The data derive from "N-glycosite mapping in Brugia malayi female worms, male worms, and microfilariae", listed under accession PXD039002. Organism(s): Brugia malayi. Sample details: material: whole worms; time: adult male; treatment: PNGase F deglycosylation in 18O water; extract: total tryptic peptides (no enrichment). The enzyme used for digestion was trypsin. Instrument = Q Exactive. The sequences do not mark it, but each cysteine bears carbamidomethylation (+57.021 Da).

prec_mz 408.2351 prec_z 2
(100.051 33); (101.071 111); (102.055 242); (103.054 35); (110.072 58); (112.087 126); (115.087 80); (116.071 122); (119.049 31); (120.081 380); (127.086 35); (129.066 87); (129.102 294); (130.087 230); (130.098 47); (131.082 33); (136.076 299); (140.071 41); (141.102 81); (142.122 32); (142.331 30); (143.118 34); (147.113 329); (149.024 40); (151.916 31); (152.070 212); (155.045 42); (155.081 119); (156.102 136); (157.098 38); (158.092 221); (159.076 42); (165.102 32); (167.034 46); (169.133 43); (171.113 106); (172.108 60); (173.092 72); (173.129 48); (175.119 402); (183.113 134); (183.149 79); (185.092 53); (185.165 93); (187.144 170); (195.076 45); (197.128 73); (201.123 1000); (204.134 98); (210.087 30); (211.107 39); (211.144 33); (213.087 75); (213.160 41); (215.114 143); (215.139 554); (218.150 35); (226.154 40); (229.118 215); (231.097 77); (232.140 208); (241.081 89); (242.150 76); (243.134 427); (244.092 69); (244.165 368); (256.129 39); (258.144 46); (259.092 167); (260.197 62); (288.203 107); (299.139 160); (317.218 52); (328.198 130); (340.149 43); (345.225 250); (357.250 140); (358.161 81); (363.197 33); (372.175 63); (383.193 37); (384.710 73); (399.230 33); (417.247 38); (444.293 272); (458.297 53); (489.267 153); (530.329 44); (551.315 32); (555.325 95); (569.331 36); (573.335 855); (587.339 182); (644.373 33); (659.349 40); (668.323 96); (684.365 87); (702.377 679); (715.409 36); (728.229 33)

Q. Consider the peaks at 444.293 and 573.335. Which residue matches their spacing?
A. Here the gap is 129.042, a match for glutamate (E) with its residue mass of 129.043.

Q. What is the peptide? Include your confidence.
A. IEEVIGR [fairly high, 95%]

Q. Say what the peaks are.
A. 175.119 = y(1), 232.140 = y(2), 345.225 = y(3), 444.293 = y(4), 573.335 = y(5), 702.377 = y(6), 243.134 = b(2), 372.175 = b(3), 158.092 = y(1)-17, 215.114 = y(2)-17, 328.198 = y(3)-17, 555.325 = y(5)-18, 684.365 = y(6)-18, 215.139 = a(2), 399.230 = p-18^2, 340.149 = internal EEV-18, 358.161 = internal EEV, 102.055 = immonium E, 112.087 = immonium R-17

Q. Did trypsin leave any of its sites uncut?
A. Zero.